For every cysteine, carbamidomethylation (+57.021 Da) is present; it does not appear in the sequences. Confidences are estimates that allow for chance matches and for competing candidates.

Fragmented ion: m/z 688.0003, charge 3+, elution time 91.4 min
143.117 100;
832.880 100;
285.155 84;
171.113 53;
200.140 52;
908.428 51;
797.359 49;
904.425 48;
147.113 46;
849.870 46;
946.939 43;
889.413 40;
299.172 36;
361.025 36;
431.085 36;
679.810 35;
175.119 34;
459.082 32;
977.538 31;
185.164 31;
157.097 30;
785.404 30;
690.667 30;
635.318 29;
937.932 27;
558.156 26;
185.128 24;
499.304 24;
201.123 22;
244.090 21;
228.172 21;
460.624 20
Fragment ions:
- 147.113: y1
- 635.318: y7
- 908.428: y9
- 797.359: y15(2+)
- 832.880: y16(2+)
- 889.413: y17(2+)
- 171.113: b2
- 285.155: b3
- 200.140: y2-H2O
- 201.123: y2-NH3
- 937.932: y18-NH3(2+)
- 143.117: a2
- 185.128: internal LA
- 244.090: internal QD
- 299.172: internal NLA
First choice: AVNLAAQDFSHCLGAMSAAK
Certainty: very likely
Other possibilities: none found
PTMs: only the fixed ones; Formula: C87H140N26O28S2; Mass error: +0.9 ppm; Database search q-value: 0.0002; From protein: Cysteine desulfurase (BATR1942_12530, A0ABM5M027); Precursor neutral mass: 2060.979 Da

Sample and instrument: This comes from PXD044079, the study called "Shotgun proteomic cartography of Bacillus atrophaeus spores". The sample analysed here came from Bacillus atrophaeus ATCC 9372. Sample conditions: strain: ATCC 9372; material: spores; extract: SDS-PAGE single band, trypsin digest. Cleaved with trypsin. Acquisition instrument: Q Exactive HF.